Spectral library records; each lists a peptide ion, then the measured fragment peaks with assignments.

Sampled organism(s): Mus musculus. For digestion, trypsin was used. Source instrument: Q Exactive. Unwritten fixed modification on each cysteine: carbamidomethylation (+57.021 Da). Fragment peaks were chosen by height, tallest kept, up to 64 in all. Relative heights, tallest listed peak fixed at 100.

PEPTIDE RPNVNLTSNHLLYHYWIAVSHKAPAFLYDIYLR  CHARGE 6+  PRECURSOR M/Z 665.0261
277.154:9 "internal-LY"
279.097:11 "internal-YD"
288.202:17 "y2+"
451.266:65 "y3+"
487.233:10
488.233:11
549.979:11
553.286:9
553.962:13 "b14+++"
564.350:54 "y4+"
567.293:15 "b10++"
575.244:19
576.248:32
581.317:9 "b5+"
583.331:11
601.324:8
601.726:12
608.315:17 "b15+++"
623.836:13 "b11++"
624.336:18 "b11++ M+1"
646.888:9
657.356:8
661.013:8
670.343:14 "b16+++"
676.364:23
679.376:100 "y5+"
694.393:8 "b6+"
708.035:9 "b17+++"
708.368:14 "b17+++ M+1"
711.381:13
721.885:8
731.718:10 "b18+++"
741.398:10
751.400:13
751.644:14
752.418:8
758.401:15
758.652:15
758.904:26
761.908:22 "b13++"
779.925:8
780.418:9
786.927:7
787.419:8
798.407:27
816.445:10
824.453:8
830.441:20 "b14++"
842.439:62 "y6+"
845.438:10
882.474:12 "b8+"
906.148:13
909.487:11
911.494:11
911.969:15 "b15++"
916.182:8
920.485:11
955.509:12
965.211:9
972.461:11
996.527:10 "b9+"
1011.198:12
1022.570:12
1085.537:12
Estimated confidence: 99%

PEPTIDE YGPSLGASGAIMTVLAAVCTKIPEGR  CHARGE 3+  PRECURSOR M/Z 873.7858
183.148:23
185.091:25
201.122:25
215.138:24
232.139:23 "y2+"
272.174:29
380.141:45
387.166:24 "b4-H2O+"
451.179:22
458.232:88 "y4+"
487.334:26
490.263:31
500.251:28 "b5-H2O+"
650.396:87
749.466:47
800.438:39
823.429:23 "y15++"
827.457:32
844.455:31
858.463:27
858.642:31
868.135:24
871.477:21 "y16-NH3++"
877.478:71
877.647:75
880.482:36
893.479:26
893.989:68
894.158:38
910.499:30
943.518:29
944.013:56 "y18++"
960.484:47 "y8+"
961.502:24
963.547:23
976.525:22
981.049:22
987.525:51 "y19++"
989.546:22
1000.541:30
1001.030:36
1001.541:64
1023.540:22
1042.549:47 "y21-H2O++"
1051.555:100 "y21++"
1052.964:40
1053.171:35
1053.378:32
1059.555:28 "y9+"
1074.563:30
1075.059:45
1078.062:36
1078.578:37
1101.571:26
1108.603:29
1110.589:32
1112.585:22 "y10-H2O+"
1130.594:52 "y10+"
1151.603:22 "y23++"
1159.628:27
1201.626:58 "y11+"
1314.720:40 "y12+"
1514.821:23 "y14+"
1645.867:21 "y15+"
Estimated confidence: 90%

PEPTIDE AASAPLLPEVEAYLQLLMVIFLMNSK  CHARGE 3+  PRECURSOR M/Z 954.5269
199.178:15
201.122:21
211.143:41 "internal-PL"
212.102:59 "b3-H2O+"
215.139:17
227.102:31 "internal-PE"
230.113:31 "b3+"
234.144:37 "y2+"
242.149:42 "internal-LQ"
261.159:21 "internal-IF"
283.139:64 "b4-H2O+"
301.149:24 "b4+"
324.227:32 "internal-PLL"
326.171:23 "internal-PEV"
331.160:20 "y3-NH3+"
348.186:76 "y3+"
351.201:16
355.233:23 "internal-LQL"
395.264:17 "internal-APLL"
455.211:31 "internal-PEVE"
464.286:16
466.302:19
479.225:84 "y4+"
482.299:17
526.250:29 "internal-PEVEA"
535.325:49
553.333:18
575.298:16
592.310:57 "y5+"
606.360:69 "b7-H2O+"
607.354:19
624.370:95 "b7+"
656.841:21
683.890:18
689.315:33 "internal-PEVEAY"
739.379:96 "y6+"
777.416:19
802.396:28
819.422:15
833.951:26
852.456:100 "y7+"
902.461:22
915.478:23
930.448:63
944.490:16
945.504:17
951.531:71 "y8+"
989.490:16
1012.526:19
1039.510:16
1043.538:40
1082.572:98 "y9+"
1098.581:16
1149.610:35 "b12+"
1156.610:32
1178.633:16 "y10-NH3+"
1183.618:17
1195.646:61 "y10+"
1253.670:17
1295.674:16
1308.739:27 "y11+"
1312.676:22 "b13+"
1367.732:20
1436.796:31 "y12+"
Estimated confidence: 99%